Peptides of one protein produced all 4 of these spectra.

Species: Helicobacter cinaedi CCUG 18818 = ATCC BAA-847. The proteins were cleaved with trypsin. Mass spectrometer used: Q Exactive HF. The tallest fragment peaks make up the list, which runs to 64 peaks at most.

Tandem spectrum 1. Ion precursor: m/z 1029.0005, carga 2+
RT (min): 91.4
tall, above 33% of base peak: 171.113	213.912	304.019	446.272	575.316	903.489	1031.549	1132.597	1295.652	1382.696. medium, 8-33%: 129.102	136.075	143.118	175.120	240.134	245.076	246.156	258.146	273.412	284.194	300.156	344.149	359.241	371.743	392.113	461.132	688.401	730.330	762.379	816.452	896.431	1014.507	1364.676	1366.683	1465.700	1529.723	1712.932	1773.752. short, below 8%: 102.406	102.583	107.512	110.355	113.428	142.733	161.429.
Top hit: VAIDEM[Oxidation]SYTQSQIESIAR - high
Explained peaks: Imm-Y at 136.075, a2 at 143.118, b2 at 171.113, y1 at 175.120, int DE at 245.076, y2 at 246.156, b3 at 284.194, int AID at 300.156, y3 at 359.241, int DEM[Oxidation] at 392.113, y4 at 446.272, y5 at 575.316, y6 at 688.401, y7 at 816.452, y8 at 903.489, y9 at 1031.549, y10 at 1132.597, y11 at 1295.652, y12-H2O at 1364.676, y12 at 1382.696, y13 at 1529.723

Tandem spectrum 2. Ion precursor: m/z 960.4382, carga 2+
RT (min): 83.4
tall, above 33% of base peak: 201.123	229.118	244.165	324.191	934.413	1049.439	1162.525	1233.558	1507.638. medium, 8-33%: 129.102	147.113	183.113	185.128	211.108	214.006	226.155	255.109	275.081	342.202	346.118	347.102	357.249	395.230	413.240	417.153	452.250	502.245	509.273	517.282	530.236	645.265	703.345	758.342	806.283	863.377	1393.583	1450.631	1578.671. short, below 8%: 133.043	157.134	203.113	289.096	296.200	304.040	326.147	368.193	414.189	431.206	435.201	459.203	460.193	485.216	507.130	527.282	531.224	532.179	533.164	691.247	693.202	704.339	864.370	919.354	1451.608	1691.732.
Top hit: EVLAGGC[Carbamidomethyl]AIDAC[Carbamidomethyl]GEC[Carbamidomethyl]LPK - high
Explained peaks: y1-H2O at 129.102, Imm-C(cam) at 133.043, y1 at 147.113, int LA-CO at 157.134, int LA at 185.128, a2 at 201.123, b2-H2O at 211.108, y2-H2O at 226.155, b2 at 229.118, y2 at 244.165, int GGC[Carbamidomethyl] at 275.081, int GC[Carbamidomethyl]A at 289.096, b3-H2O at 324.191, b3 at 342.202, int AGGC[Carbamidomethyl] at 346.118, int DAC[Carbamidomethyl] at 347.102, y3 at 357.249, b4-H2O at 395.230, b4 at 413.240, b5-H2O at 452.250, int C[Carbamidomethyl]GEC[Carbamidomethyl] at 507.130, b6-H2O at 509.273, y4 at 517.282, b6 at 527.282, y6 at 703.345, b8 at 758.342, y7 at 863.377, y8 at 934.413, y9 at 1049.439, y10 at 1162.525, y11 at 1233.558, y12 at 1393.583, y14 at 1507.638, y15 at 1578.671

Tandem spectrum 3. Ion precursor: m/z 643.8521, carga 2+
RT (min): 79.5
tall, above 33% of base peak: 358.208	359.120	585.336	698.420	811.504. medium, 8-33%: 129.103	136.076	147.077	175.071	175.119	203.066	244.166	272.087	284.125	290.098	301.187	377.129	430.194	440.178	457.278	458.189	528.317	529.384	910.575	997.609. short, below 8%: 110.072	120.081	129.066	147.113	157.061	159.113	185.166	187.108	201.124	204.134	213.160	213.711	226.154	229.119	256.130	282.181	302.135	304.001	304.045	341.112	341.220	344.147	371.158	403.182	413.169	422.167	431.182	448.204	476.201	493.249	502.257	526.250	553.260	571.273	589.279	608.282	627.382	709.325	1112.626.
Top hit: SSDSVLLGAVGGPK - high
Explained peaks: int GA at 129.066, y1-H2O at 129.103, a2 at 147.077, y1 at 147.113, b2-H2O at 157.061, int SV-CO at 159.113, b2 at 175.071, int VL-CO at 185.166, int SV at 187.108, int SD at 203.066, int VL at 213.160, y2-H2O at 226.154, y2 at 244.166, b3-H2O at 272.087, int DSV-H2O at 284.125, b3 at 290.098, y3 at 301.187, int DSV at 302.135, int LGAV at 341.220, y4 at 358.208, b4-H2O at 359.120, b4 at 377.129, a5 at 448.204, y5 at 457.278, b5-H2O at 458.189, b5 at 476.201, y6 at 528.317, b6-H2O at 571.273, y7 at 585.336, b6 at 589.279, y8 at 698.420, y9 at 811.504, y10 at 910.575, y11 at 997.609, y12 at 1112.626

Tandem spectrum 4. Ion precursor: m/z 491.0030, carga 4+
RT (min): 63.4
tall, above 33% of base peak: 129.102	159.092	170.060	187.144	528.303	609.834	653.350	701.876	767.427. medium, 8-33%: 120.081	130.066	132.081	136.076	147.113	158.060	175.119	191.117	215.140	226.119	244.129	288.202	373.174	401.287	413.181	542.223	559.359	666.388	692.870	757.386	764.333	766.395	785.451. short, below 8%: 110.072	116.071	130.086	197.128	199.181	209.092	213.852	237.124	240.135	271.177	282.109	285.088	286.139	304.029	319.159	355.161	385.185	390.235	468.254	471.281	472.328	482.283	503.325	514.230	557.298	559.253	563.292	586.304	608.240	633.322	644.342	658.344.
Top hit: WDKEPSYNRPESALLR - high
Explained peaks: Imm-Y at 136.076, Imm-W at 159.092, y1 at 175.119, int DK at 244.129, y2-NH3 at 271.177, y2 at 288.202, int DKE-H2O at 355.161, int DKE at 373.174, y3 at 401.287, b3-NH3 at 413.181, y12 3+ at 468.254, y8 2+ at 471.281, y4 at 472.328, y9 2+ at 528.303, b4-NH3 at 542.223, b4 at 559.253, y5 at 559.359, y10 2+ at 609.834, y11-H2O 2+ at 644.342, y11 2+ at 653.350, y12-H2O 2+ at 692.870, y12 2+ at 701.876, y13-H2O 2+ at 757.386, y13 2+ at 766.395, y7 at 785.451

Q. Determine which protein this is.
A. 3-isopropylmalate dehydrogenase (leuB, A0AAI8MR66).

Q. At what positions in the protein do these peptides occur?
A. EVLAGGCAIDACGECLPK (40-57), SSDSVLLGAVGGPK (65-78), WDKEPSYNRPESALLR (79-94), VAIDEMSYTQSQIESIAR (156-173).

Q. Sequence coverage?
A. Sequence coverage is 18% (66 of 357 residues).